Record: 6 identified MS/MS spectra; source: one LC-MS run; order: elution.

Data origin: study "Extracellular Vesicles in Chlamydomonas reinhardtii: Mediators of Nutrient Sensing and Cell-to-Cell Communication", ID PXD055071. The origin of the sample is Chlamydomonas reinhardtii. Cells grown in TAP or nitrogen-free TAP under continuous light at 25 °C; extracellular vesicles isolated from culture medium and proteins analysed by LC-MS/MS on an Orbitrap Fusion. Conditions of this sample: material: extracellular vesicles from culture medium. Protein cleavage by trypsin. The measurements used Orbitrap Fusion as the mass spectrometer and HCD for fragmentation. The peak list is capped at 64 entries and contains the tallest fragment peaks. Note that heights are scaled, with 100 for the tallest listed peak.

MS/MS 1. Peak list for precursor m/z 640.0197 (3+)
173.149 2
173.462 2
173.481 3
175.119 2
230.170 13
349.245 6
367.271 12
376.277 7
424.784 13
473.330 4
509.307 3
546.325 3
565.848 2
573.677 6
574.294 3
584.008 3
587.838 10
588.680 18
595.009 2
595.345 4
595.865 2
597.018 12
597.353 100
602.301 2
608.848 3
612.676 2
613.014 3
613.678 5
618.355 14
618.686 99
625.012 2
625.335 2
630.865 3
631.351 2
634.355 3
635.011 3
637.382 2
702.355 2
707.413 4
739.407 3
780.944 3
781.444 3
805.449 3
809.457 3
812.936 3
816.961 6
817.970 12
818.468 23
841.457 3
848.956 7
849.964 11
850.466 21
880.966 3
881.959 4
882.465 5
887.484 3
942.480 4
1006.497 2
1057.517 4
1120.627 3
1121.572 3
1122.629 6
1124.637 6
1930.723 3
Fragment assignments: 376.277 = y1 +K[TMT6plex], 367.271 = y2(2+) +K[TMT6plex], 424.784 = y3(2+) +D, 595.865 = y6(2+) +NLD, 349.245 = a1, 618.686 = parent-CH4SO(3+), 230.170 = whole tag
Proposed peptide: [TMT6plex]-FGM[Oxidation]M[Oxidation]NLDDK[TMT6plex]K[TMT6plex] 90%
Precursor error: +3.3 ppm
Observed mass: 1917.037 Da
Order not shown by the fragments: F1-M4, N5-D7

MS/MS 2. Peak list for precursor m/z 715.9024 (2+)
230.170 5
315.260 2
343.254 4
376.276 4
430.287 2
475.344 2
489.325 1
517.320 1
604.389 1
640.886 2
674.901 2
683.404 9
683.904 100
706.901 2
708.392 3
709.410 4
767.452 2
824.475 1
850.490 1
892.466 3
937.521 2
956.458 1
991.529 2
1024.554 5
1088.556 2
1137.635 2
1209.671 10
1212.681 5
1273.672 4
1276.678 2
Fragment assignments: 376.276 = y1 +K[TMT6plex], 475.344 = y2 +V, 604.389 = y3 +E, 767.452 = y4 +Y, 1088.556 = y7 +SSM[Oxidation], 343.254 = b1 +[TMT6plex]-L, 430.287 = b2 +S, 517.320 = b3 +S, 956.458 = b6 +M[Oxidation]YE, 850.490 = y5-CH4SO, 937.521 = y6-CH4SO, 1024.554 = y7-CH4SO, 892.466 = b6-CH4SO, 991.529 = b7-CH4SO, 315.260 = a1, 489.325 = a3, 683.904 = parent-CH4SO(2+), 706.901 = parent-H2O(2+), 230.170 = whole tag
Proposed peptide: [TMT6plex]-LSSM[Oxidation]YEVK[TMT6plex] 90%
Precursor error: +0.7 ppm
Observed mass: 1429.790 Da
Order not shown by the fragments: none

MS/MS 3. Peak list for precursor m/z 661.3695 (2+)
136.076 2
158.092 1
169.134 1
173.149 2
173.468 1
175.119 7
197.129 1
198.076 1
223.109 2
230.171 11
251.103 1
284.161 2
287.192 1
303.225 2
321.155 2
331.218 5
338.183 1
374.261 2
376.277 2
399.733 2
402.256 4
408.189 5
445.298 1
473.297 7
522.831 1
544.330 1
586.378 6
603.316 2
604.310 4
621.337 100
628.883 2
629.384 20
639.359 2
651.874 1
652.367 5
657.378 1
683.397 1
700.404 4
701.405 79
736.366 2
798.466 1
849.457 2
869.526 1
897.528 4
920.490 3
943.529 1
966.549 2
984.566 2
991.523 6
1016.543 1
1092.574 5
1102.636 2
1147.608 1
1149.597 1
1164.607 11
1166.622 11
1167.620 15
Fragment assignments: 175.119 = y1 +R, 338.183 = y2 +Y, 621.337 = y5 +PVS, 736.366 = y6 +D, 849.457 = y7 +L, 920.490 = y8 +A, 991.523 = y9 +A, 331.218 = b1 +[TMT6plex]-T, 402.256 = b2 +A, 473.297 = b3 +A, 586.378 = b4 +L, 701.405 = b5 +D, 798.466 = b6 +P, 897.528 = b7 +V, 984.566 = b8 +S, 1147.608 = b9 +Y, 158.092 = y1-NH3, 321.155 = y2-NH3, 408.189 = y3-NH3, 604.310 = y5-NH3, 683.397 = b5-H2O, 966.549 = b8-H2O, 303.225 = a1, 374.261 = a2, 445.298 = a3, 869.526 = a7, 652.367 = parent-H2O(2+), 169.134 = PV-CO internal, 197.129 = PV internal, 223.109 = SY-CO internal, 251.103 = SY internal, 284.161 = PVS internal, 136.076 = imm Y, 230.171 = whole tag
Proposed peptide: [TMT6plex]-TAALDPVSYR 99%
Precursor error: +0.3 ppm
Observed mass: 1320.724 Da
Order not shown by the fragments: none

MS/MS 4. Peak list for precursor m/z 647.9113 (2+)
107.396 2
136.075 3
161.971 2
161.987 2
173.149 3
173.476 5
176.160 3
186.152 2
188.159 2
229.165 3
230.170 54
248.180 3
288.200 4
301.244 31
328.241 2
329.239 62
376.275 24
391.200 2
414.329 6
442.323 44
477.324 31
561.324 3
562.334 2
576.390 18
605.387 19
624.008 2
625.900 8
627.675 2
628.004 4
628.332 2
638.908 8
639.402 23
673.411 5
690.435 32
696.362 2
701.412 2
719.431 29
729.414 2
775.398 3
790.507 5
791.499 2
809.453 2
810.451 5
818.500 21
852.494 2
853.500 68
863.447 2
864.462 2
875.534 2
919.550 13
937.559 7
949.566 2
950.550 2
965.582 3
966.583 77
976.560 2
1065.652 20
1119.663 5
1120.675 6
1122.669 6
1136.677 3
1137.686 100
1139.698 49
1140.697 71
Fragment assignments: 376.275 = y1 +K[TMT6plex], 477.324 = y2 +T, 576.390 = y3 +V, 690.435 = y4 +N, 853.500 = y5 +Y, 966.583 = y6 +I, 329.239 = b1 +[TMT6plex]-V, 442.323 = b2 +I, 605.387 = b3 +Y, 719.431 = b4 +N, 818.500 = b5 +V, 919.550 = b6 +T, 673.411 = y4-NH3, 301.244 = a1, 414.329 = a2, 790.507 = a5, 638.908 = parent-H2O(2+), 639.402 = parent-NH3(2+), 391.200 = IYN internal, 136.075 = imm Y, 230.170 = whole tag
Proposed peptide: [TMT6plex]-VIYNVTK[TMT6plex] 99%
Precursor error: +1.4 ppm
Observed mass: 1293.808 Da
Order not shown by the fragments: none

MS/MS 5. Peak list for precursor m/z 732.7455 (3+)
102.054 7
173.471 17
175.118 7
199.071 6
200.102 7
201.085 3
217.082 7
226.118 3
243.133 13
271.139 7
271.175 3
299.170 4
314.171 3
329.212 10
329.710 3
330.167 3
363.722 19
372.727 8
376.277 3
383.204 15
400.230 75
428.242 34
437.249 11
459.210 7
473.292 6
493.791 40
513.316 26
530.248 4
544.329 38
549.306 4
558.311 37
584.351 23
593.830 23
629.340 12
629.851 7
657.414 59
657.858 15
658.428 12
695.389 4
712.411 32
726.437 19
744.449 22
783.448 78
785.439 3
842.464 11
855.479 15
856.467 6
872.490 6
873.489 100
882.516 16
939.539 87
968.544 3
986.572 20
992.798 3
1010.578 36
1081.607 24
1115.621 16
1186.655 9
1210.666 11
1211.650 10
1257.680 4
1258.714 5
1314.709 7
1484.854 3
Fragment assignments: 175.118 = y1 +R, 400.230 = y4 +PGA, 513.316 = y5 +L, 584.351 = y6 +A, 712.411 = y7 +Q, 783.448 = y8 +A, 882.516 = y9 +V, 939.539 = y10 +G, 1010.578 = y11 +A, 1081.607 = y12 +A, 1210.666 = y13 +E, 473.292 = b3 +[TMT6plex]-ATA, 544.329 = b4 +A, 657.414 = b5 +I, 744.449 = b6 +S, 873.489 = b7 +E, 986.572 = b8 +L, 1115.621 = b9 +E, 1186.655 = b10 +A, 1257.680 = b11 +A, 1314.709 = b12 +G, 383.204 = y4-NH3, 695.389 = y7-NH3, 726.437 = b6-H2O, 855.479 = b7-H2O, 199.071 = SE-H2O internal, 200.102 = AQ internal, 201.085 = EA internal, 217.082 = SE internal, 226.118 = PGA internal, 243.133 = EL internal, 271.139 = AQA internal, 299.170 = VAQ internal, 314.171 = LEA internal, 330.167 = ISE internal, 459.210 = SELE internal, 102.054 = imm E
Proposed peptide: [TMT6plex]-ATAAISELEAAGVAQALPGAR 99%
Precursor error: +1.5 ppm
Observed mass: 2195.215 Da
Order not shown by the fragments: A1-A3, P18-A20

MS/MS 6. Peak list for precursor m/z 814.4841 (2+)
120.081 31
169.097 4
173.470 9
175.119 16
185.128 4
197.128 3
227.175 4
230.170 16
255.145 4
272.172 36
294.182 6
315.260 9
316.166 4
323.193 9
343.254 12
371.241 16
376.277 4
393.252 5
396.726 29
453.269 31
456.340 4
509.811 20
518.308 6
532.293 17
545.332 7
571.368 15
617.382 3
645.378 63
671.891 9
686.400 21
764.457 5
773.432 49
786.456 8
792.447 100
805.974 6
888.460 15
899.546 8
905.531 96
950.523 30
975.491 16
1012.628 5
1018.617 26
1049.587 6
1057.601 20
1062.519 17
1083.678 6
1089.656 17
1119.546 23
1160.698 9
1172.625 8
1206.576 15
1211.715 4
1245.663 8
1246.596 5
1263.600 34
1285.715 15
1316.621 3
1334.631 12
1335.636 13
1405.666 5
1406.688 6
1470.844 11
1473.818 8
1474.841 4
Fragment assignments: 175.119 = y1 +R, 1057.601 = y9, 1172.625 = y10 +D, 1285.715 = y11 +I, 343.254 = b1 +[TMT6plex]-I, 456.340 = b2 +I, 571.368 = b3 +D, 786.456 = b5 +SQ, 899.546 = b6 +L, 1012.628 = b7 +L, 1083.678 = b8 +A, 1211.715 = b9 +Q, 315.260 = a1, 805.974 = parent-NH3(2+), 230.170 = whole tag
Proposed peptide: [TMT6plex]-IIDSQLLAQIER 90%
Precursor error: +1.8 ppm
Observed mass: 1626.954 Da
Order not shown by the fragments: S4-Q5, I10-E11